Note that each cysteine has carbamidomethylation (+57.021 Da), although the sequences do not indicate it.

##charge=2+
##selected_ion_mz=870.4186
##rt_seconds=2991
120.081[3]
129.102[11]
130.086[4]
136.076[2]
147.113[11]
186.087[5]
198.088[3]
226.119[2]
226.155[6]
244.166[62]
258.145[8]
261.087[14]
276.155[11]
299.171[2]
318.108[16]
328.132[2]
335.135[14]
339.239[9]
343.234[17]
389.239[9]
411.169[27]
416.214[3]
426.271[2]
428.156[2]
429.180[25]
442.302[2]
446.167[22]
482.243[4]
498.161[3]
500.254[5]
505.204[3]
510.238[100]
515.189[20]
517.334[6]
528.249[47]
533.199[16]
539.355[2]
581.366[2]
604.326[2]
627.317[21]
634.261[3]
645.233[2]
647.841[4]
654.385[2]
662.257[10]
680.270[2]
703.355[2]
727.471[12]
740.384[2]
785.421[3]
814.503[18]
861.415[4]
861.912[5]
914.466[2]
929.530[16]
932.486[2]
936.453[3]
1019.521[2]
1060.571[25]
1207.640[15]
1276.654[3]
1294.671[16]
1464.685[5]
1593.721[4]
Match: YN(-nh3)GQSFMDSPLKIEK (prob. 70%)
Measured neutral mass: 1738.823 Da
Fragment assignments: 120.081 is imm F | 129.102 is y1-H2O | 130.086 is y1-NH3 | 136.076 is imm Y | 147.113 is y1 | 186.087 is int. GQ | 258.145 is y2-H2O | 261.087 is b2 | 276.155 is y2 | 318.108 is b3 | 339.239 is int. PLK | 389.239 is y3 | 426.271 is int. SPLK | 428.156 is b4-H2O | 446.167 is b4 | 505.204 is a5 | 515.189 is b5-H2O | 517.334 is y4 | 533.199 is b5 | 581.366 is int. PLKIE | 604.326 is y10++ | 647.841 is y11++ | 662.257 is b6-H2O | 680.270 is b6 | 703.355 is y12-NH3++ | 727.471 is y6 | 740.384 is y13++ | 814.503 is y7 | 861.415 is p-H2O++ | 861.912 is p-NH3++ | 929.530 is y8 | 1060.571 is y9 | 1207.640 is y10 | 1276.654 is y11-H2O | 1294.671 is y11 | 1464.685 is b13 | 1593.721 is b14

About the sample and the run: The sample was taken from Synechocystis sp. PCC 6803 substr. GT-I. The sample: strain: PCC 6803 substrain GT-I; material: cells; medium: BG-11; setting: turbidostat photobioreactor, artificial day-night light regime, 7% CO2. The peptides come from proteins digested with trypsin. Fragmentation by HCD; spectra measured on Q Exactive HF.